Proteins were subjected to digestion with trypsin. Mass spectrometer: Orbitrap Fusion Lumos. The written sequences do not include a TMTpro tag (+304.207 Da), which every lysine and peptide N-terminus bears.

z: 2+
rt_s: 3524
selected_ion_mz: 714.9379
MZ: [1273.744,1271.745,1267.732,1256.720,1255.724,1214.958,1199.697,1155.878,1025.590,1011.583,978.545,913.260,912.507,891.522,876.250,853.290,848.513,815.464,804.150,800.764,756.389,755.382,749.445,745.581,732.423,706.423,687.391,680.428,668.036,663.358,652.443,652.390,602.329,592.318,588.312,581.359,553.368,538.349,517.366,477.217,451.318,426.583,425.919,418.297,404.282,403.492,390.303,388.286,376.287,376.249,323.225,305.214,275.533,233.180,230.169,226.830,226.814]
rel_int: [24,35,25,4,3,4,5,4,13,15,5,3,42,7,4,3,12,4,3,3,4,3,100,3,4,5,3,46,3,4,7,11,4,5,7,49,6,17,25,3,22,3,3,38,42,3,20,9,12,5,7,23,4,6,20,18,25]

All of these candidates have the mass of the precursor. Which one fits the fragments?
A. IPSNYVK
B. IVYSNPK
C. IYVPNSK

C fits best. Match counts for b and y ions: 4 for A, 8 for B and 11 for C.

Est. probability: 99%
Fragment ions: tag ion (305.214) | a1 (390.303) | b1 (418.297) | y1 (451.318) | y2 (538.349) | a2 (553.368) | b2 (581.359) | y3 (652.390) | b3 (680.428) | precursor-NH3++ (706.423) | y4-NH3 (732.423) | y4 (749.445) | y5 (848.513) | b5 (891.522) | b6 (978.545) | y6 (1011.583)